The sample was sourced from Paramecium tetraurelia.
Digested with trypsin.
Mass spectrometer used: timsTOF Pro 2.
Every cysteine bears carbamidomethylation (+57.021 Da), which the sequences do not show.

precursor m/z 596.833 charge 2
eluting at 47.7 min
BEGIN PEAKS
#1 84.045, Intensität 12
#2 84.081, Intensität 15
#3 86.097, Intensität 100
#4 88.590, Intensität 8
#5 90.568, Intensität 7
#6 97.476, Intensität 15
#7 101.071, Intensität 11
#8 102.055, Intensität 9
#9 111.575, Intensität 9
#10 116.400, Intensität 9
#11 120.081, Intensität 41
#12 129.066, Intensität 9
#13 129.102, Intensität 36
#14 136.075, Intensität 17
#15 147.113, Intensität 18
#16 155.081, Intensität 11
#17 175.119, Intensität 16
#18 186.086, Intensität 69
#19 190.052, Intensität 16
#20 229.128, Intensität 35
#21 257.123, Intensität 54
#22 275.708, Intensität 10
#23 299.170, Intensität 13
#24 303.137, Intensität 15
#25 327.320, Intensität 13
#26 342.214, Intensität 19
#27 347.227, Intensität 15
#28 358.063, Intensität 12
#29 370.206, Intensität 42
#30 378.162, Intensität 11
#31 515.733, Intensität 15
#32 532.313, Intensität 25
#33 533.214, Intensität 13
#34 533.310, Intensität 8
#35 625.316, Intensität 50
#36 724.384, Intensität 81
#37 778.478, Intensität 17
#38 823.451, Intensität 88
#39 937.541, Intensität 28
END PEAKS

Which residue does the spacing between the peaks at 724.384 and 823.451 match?
For a gap of 99.067, the match is valine (V), with residue mass 99.068.

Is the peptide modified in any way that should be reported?
No.

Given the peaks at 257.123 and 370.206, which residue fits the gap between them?
Observed difference: 113.083. Matching residue: leucine or isoleucine (L/I). Residue mass: 113.084.

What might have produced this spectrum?
AGGALVVYDVTK
Est. probability: 99%
Also possible: -

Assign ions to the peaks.
84.081 imm K-NH3, 86.097 imm L/I, 101.071 a2, 129.066 b2, 129.102 y1-H2O, 136.075 imm Y, 147.113 y1, 186.086 b3, 229.128 a4, 257.123 b4, 299.170 int. GGAL, 342.214 a5, 347.227 y3, 370.206 b5, 378.162 int. VYD, 625.316 y5, 724.384 y6, 823.451 y7

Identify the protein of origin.
Uncharacterized protein (GSPATT00003449001, A0E5M1), residues 86 to 97 (not unique: other genes encoding it, 4).

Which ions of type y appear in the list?
y1, y3, y5, y6 and y7.